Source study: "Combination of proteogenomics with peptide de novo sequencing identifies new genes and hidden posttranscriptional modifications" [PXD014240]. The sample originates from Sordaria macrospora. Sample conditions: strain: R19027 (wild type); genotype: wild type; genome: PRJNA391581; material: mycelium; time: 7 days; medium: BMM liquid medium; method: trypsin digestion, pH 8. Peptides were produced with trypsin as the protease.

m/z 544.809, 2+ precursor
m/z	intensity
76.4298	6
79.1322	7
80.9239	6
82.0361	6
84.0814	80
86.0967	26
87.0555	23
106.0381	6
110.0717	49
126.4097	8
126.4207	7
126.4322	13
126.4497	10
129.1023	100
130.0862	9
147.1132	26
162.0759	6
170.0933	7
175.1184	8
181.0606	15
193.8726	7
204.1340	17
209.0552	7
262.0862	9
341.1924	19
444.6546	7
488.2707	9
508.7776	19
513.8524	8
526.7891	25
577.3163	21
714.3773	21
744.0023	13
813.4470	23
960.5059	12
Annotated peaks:
147.1132 y1 +K
577.3163 y5
714.3773 y6 +H
960.5059 y8 +FV
813.4470 b7
129.1023 y1-H2O
130.0862 y1-NH3
84.0814 Imm-K-NH3
86.0967 Imm-L/I
110.0717 Imm-H
Proposed sequence: KFVHSLTEK, 99%
Monoisotopic mass: 1087.6026 Da
Matched intensity: 58%
Cleavages seen: 5 of 8
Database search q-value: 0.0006
Species: Sordaria macrospora
Neutral mass: 1087.603 Da